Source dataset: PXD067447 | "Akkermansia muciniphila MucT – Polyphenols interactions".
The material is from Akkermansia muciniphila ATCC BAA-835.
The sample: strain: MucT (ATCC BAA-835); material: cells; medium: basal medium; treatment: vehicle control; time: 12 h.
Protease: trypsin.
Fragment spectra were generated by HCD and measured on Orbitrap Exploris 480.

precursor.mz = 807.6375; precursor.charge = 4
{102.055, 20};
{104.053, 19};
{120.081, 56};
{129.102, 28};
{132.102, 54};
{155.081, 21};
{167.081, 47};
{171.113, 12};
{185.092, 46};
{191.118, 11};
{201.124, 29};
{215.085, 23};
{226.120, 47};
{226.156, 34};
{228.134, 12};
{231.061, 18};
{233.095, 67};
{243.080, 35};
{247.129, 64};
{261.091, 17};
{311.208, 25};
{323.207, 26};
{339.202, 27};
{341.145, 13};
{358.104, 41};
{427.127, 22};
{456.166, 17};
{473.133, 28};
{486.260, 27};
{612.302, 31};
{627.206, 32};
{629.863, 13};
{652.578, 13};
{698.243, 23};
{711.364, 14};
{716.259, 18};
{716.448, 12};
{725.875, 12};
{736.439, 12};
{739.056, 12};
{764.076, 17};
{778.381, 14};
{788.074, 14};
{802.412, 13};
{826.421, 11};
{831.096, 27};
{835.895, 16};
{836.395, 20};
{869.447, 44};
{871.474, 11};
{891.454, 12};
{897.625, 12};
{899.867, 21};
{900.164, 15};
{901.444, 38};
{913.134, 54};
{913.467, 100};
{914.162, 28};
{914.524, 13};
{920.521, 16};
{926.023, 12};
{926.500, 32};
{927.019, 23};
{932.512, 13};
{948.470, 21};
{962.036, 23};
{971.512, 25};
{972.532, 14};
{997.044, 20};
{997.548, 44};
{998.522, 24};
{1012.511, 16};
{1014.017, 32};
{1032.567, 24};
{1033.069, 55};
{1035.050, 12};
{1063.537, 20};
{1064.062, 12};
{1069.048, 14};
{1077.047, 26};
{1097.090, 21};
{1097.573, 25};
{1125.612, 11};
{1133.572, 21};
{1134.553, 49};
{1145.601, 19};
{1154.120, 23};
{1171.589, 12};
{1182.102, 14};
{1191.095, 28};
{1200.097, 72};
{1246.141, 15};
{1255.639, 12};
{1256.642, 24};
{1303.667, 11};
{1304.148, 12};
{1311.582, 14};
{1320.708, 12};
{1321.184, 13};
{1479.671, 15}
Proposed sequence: EMDDPGAIGTDVPKPPKPAPARSDDFFEDI (confidence 0.90)
Modifications: none
Elemental formula: C142H215N35O49S
From protein: Uncharacterized protein (Amuc_1910, B2UNK8)
Measured neutral mass: 3226.521 Da
Interpreted peaks: {"a1": 102.055, "M immonium": 104.053, "F immonium": 120.081, "y1": 132.102, "internal PGA": 226.120, "a2": 233.095, "b2-H2O": 243.080, "y2": 247.129, "b2": 261.091, "internal PKP": 323.207, "internal PGAI": 339.202, "internal DPGA": 341.145, "b3-H2O": 358.104, "b4-H2O": 473.133, "b6-H2O": 627.206, "b7-H2O": 698.243, "b7": 716.259, "y16^2": 901.444, "y26^3": 913.134, "y26^3 13C": 913.467, "y18^2": 1014.017, "y21^2": 1171.589, "y22-H2O^2": 1191.095, "y22^2": 1200.097, "y23^2": 1256.642, "y11": 1311.582, "y13": 1479.671}